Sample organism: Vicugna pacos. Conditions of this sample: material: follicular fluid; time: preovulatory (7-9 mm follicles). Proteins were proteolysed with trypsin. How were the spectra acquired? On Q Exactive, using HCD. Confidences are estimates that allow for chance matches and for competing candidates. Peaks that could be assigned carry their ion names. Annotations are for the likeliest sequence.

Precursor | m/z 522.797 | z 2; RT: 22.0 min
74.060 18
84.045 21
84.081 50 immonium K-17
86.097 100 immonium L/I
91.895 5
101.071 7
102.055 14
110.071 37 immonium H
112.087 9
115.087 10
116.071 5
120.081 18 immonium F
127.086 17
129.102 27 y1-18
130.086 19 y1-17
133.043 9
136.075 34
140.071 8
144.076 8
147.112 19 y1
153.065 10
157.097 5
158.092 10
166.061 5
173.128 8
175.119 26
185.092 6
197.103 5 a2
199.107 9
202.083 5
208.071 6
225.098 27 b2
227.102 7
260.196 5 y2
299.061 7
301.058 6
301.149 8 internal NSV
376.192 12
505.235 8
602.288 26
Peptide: SHNSVFLIK (probable)
Elemental formula: C48H77N13O13 | Monoisotopic mass: 1043.5764 Da | Share of listed intensity explained: 49% | Precursor neutral mass: 1043.579 Da